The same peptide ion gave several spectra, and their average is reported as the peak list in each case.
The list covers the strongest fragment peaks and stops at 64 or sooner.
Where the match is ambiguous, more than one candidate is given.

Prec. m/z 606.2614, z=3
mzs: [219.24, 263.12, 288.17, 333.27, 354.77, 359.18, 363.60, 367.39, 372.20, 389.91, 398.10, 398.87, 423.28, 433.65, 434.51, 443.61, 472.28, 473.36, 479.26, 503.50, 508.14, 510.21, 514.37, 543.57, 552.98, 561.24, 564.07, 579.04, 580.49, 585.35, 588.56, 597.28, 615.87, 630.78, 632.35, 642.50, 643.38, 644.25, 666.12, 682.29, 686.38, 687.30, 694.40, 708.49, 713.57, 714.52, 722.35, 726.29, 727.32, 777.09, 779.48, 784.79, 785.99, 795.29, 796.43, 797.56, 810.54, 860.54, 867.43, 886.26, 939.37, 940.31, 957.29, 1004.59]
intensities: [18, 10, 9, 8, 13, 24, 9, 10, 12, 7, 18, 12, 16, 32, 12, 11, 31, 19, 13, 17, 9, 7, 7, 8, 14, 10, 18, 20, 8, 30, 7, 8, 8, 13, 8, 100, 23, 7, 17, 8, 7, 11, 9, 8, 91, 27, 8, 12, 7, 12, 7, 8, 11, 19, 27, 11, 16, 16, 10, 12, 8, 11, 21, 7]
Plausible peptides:
  M[+15.9949]DC[+57.0215]SSEC[+57.0215]AM[+15.9949]AGLLALR | 99%
Chemical formula: C70H121N21O27S4; Calculated monoisotopic mass: 1815.7624 Da; Matched intensity: 47%; Bonds covered: 13 of 15; Source protein: Phosphoglucomutase (pgm, P36938); Taxon: Escherichia coli; Residues whose order the peaks leave open: M1-D2, L15-R16
Fragment assignments: [(263.12, "b(2)"), (288.17, "y(2)"), (359.18, "y(3)"), (423.28, "b(3)"), (472.28, "y(4)"), (479.26, "b(8)++"), (510.21, "b(4)"), (552.98, "b(9)++"), (585.35, "y(5)"), (597.28, "b(5)"), (642.50, "y(6)"), (643.38, "y(6) 13C"), (713.57, "y(7)"), (714.52, "y(7) 13C"), (726.29, "b(6)"), (727.32, "b(6) 13C"), (860.54, "y(8)"), (886.26, "b(7)"), (939.37, "b(8)-H2O"), (957.29, "b(8)")]

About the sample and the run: Origin (species): Escherichia coli. Peptides were fragmented with HCD. Fragments were measured at unit resolution, so match them within 0.5 m/z.